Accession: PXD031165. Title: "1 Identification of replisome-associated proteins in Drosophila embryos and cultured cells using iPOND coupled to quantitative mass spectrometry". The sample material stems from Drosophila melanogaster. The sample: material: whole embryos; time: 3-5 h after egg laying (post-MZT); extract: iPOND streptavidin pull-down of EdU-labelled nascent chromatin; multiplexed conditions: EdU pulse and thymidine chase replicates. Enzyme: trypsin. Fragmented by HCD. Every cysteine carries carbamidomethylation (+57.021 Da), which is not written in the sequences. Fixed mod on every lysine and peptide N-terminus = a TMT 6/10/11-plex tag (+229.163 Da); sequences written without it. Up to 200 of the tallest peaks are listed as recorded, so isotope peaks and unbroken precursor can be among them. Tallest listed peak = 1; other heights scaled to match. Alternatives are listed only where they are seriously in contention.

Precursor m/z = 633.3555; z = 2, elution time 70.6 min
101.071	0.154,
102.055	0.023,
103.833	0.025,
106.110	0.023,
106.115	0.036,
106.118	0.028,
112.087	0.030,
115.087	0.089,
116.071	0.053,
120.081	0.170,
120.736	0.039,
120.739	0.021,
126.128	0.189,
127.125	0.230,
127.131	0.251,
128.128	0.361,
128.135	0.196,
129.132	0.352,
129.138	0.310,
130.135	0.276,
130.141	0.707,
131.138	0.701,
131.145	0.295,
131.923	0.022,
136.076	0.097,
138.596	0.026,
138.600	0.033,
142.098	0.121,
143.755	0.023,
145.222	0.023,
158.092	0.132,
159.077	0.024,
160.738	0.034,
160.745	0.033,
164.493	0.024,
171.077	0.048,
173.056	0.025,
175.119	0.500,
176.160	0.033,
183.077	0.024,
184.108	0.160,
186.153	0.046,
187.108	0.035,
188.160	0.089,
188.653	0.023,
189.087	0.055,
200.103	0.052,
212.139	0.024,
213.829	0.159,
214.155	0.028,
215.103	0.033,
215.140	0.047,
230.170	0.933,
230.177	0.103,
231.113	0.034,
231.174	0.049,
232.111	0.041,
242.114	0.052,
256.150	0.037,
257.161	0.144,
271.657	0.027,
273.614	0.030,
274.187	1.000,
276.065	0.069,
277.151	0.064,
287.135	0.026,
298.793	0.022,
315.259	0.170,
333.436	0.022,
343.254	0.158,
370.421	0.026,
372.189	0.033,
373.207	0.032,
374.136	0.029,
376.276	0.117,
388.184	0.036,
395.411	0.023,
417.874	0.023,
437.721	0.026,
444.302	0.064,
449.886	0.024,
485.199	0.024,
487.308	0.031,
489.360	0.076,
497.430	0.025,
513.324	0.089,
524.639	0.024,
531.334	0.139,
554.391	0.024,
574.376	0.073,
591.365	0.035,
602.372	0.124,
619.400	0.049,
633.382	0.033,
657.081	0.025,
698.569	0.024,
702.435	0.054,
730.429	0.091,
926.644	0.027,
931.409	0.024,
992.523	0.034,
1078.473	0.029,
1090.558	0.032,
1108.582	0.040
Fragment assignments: y1 (175.119), y2 (274.187), b1 (343.254), b2 (444.302), b3 (531.334), b4 (602.372), b5 (730.429), b7 (992.523), y1-NH3 (158.092), y2-NH3 (257.161), y3-NH3 (372.189), b3-H2O (513.324), a1 (315.259), a4 (574.376), a5 (702.435), int(SAQ) (287.135), int(TSAQ) (388.184), Imm-Q (101.071), Imm-R-NH3 (112.087), Imm-F (120.081), cleaved tag (230.170), tag reporter (126.128), tag reporter (127.125), tag reporter (127.131), tag reporter (128.128), tag reporter (128.135), tag reporter (129.132), tag reporter (129.138), tag reporter (130.135), tag reporter (130.141), tag reporter (131.138), tag reporter (131.145), cleaved tag isotope (231.174)
Putative peptide: ITSAQFDVR, confident
Mods: only the fixed ones
Elemental formula: C53[13C]4H93N14[15N]O17
Calculated mass: 1264.6978 Da
Share of listed intensity explained: 73%
Bond coverage: 7 of 8
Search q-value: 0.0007
Protein: BRWD3 (BRWD3, Q9VC96)
Location: 1269-1277
Observed mass: 1264.696 Da